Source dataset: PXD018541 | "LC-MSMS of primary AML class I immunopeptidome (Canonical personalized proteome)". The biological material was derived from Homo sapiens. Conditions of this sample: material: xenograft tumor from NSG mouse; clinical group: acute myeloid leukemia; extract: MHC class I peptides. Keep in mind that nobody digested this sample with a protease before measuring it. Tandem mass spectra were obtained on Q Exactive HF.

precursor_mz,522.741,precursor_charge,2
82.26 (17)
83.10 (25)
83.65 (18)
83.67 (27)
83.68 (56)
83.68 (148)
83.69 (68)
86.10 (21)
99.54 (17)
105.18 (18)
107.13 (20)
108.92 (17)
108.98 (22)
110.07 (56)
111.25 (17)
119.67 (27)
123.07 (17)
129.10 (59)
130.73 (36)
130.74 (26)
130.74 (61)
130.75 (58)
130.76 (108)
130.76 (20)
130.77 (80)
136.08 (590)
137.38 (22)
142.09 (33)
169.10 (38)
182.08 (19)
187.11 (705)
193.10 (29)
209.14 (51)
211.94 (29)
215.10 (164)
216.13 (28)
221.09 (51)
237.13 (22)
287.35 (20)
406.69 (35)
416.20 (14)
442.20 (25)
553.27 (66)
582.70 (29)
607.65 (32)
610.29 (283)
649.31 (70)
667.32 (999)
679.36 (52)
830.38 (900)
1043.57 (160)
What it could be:
* DVYGGTNRY, probability 99%
Share of listed intensity explained: 71%
Backbone bonds with an ion: 5 of 8
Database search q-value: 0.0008
Source protein: Cystathionine gamma-lyase (CTH, P32929)
Protein positions: 112-120
Precursor neutral mass: 1043.467 Da
Ions assigned: y6 = 667.32; y7 = 830.38; a2 = 187.11; Imm-Y = 136.08; y5 = 610.29; b2 = 215.10; y6-H2O = 649.31; y4 = 553.27; int(YG) = 221.09; y7-H2O^2 = 406.69; int(YG-CO) = 193.10; y1 = 182.08